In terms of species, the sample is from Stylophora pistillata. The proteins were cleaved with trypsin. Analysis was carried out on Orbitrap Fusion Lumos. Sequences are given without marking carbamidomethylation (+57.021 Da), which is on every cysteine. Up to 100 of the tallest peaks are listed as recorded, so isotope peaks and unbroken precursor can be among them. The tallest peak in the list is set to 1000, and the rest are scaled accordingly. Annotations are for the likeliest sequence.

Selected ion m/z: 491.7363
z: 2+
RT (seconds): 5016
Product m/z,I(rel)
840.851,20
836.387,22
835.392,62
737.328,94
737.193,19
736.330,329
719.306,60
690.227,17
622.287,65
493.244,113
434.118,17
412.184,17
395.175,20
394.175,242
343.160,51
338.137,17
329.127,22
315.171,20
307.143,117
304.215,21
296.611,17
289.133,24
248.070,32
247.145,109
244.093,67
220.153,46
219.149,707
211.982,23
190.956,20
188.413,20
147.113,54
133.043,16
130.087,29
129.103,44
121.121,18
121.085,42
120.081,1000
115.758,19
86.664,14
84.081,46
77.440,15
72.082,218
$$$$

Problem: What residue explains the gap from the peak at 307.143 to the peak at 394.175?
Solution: The difference is 87.032, which corresponds to serine (S), residue mass 87.032.

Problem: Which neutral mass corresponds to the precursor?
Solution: In daltons, 981.458, from (m/z − 1.00728) × 2.

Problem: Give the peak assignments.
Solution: 147.113 (y1 +K), 307.143 (y2 +C), 394.175 (y3 +S), 622.287 (y5 +EV), 736.330 (y6 +N), 835.392 (y7 +V), 247.145 (b2 +FV), 129.103 (y1-H2O), 130.087 (y1-NH3), 289.133 (y2-H2O), 719.306 (y6-NH3), 219.149 (a2), 244.093 (int NE), 248.070 (int SC), 343.160 (int VNE), 72.082 (immonium V), 84.081 (immonium K-NH3), 120.081 (immonium F), 133.043 (immonium C(cam)), 121.085 (immonium F 13C), 220.153 (a2 13C), 395.175 (y3 13C), 737.328 (y6 13C)

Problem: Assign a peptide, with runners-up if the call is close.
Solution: FVNEVSCK 99%

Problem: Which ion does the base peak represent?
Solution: m/z 120.081 is identified as immonium F, representing the immonium ion of phenylalanine.